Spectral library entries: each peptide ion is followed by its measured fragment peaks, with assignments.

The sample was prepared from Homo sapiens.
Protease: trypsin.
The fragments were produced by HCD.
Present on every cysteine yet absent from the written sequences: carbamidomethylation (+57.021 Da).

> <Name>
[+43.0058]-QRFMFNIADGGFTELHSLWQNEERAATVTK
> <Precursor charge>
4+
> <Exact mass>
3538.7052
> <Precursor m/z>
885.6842
m/z           Rel. Int. [%] assignment
248.161       11            y2+
262.120       7             int. FN
434.202       7             b6++
475.245       5             b3+
490.743       12            b7++
589.255       6             b4-NH3+
590.637       6             y15+++
590.971       8             y15+++ iso1
606.284       27            b4+
705.030       7             y18+++
753.351       24            b5+
773.394       9             y13++
792.071       8             y21+++
792.400       14            y21+++ iso1
816.924       17            y14++
817.422       19            y14++ iso1
830.747       7
854.427       7
858.397       6
867.394       100           b6+
870.415       7
870.932       7
874.946       9
875.184       11
875.428       14
876.445       13            y15-H2O++
881.178       6             prec-H2O++++
881.433       27            prec-NH3++++
881.682       29            prec-NH3++++ iso1
941.991       14            y16++
952.487       7             a7+
954.456       8             b16++
980.477       31            b7+
998.001       7             y17-NH3++
1006.516      16            y17++
1007.005      9
1031.815      7
1048.531      6             y18-NH3++
1051.512      15            b8+
1052.530      9
1054.512      7             b18++
1057.036      19            y18++
1059.826      8
1065.506      6
1086.537      5
1092.527      6
1118.572      9             y10+
1130.564      11            y19++
1159.084      9             y20++
1159.587      16            y20++ iso1
1166.541      23            b9+
1187.594      22            y21++
1223.572      7             b10+
1236.605      11            y22-NH3++
1245.122      36            y22++
1272.123      8             y23-NH3++
1280.610      40            y23++
1427.655      6             b12+
1433.713      8
1632.837      7             y14+
1657.745      6             b14+
1658.747      7             b14+ iso1
1770.848      6             b15+
1771.833      7
Certainty: 0.99

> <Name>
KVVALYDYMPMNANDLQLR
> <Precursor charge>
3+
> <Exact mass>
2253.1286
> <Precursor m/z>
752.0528
m/z           Rel. Int. [%] assignment
119.050       5
120.081       33
129.103       22
136.076       78            imm. Y
153.103       49
158.093       9             y1-NH3+
165.103       5
171.150       6             int. VV-CO
175.120       31            y1+
183.150       7
186.088       6             int. NA
199.145       5             int. VV
199.181       8
201.107       43            int. MP-CO
229.102       21            int. MP
251.105       5             int. YD-CO
261.128       14
276.137       12
279.099       9             int. YD
288.205       28            y2+
323.208       5
343.143       30            int. PMN
363.235       5
374.213       9
384.111       7
396.159       4
399.241       5             y3-NH3+
414.185       4             int. PMNA
416.262       21            y3+
442.163       9             int. YDY
447.259       5             int. VALY
463.225       7
511.363       21            b5+
529.350       84            y4+
566.367       19
577.789       18            y10-NH3++
586.300       48            y10++
626.379       5
643.252       5             int. PMNAND
644.375       36            y5+
674.429       15            b6+
741.397       9             y6-NH3+
742.376       5
742.866       6
749.380       6
758.421       79            y6+
789.453       57            b7+
805.469       6
829.459       51            y7+
926.474       29            y8-NH3+
939.522       14
943.501       100           y8+
946.501       6
952.515       56            b8+
971.444       7
1057.525      6             y9-NH3+
1065.536      5             b9-H2O+
1074.534      42            y9+
1083.555      38            b9+
1154.561      20            y10-NH3+
1171.591      64            y10+
1228.534      15
1397.077      5
1699.238      5
Certainty: 0.99

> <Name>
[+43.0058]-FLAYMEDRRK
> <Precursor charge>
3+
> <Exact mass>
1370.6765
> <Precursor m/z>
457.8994
m/z           Rel. Int. [%] assignment
102.055       2             imm. E
104.053       5             imm. M
110.072       6
120.081       94            imm. F
129.102       24            y1-H2O+
130.066       2
130.087       4             y1-NH3+
133.086       11
136.076       18            imm. Y
147.113       6             y1+
157.098       5
157.134       3             int. LA-CO
163.087       59            a1+
166.114       3
175.119       2
183.149       11
185.129       4             int. LA
185.165       2
191.081       36            b1+
199.180       2
207.113       11            int. AY-CO
211.145       6
230.161       10            y3++
233.165       29
235.108       4             int. AY
259.144       8
261.160       5
287.675       4             y4++
304.167       10            b2+
313.208       2             int. RR
325.212       4
331.221       4
353.668       2
379.241       14
409.206       2             y6-NH3++
417.719       7             y6++
418.215       2
435.199       10
435.784       2
439.282       4
470.719       37
490.738       3             y7-NH3++
491.233       1
499.248       21            y7++
518.255       2
525.763       10            y8-H2O++
526.257       17            y8-NH3++
527.261       27
529.296       5
534.767       100           y8++
547.335       23
549.821       2
563.820       2
568.769       4
582.302       8             y9-H2O++
591.309       61            y9++
643.326       2
644.327       4
660.418       4
686.355       4             y5-NH3+
757.479       11
758.467       5
817.395       6             y6-NH3+
980.457       2             y7-NH3+
Certainty: 0.99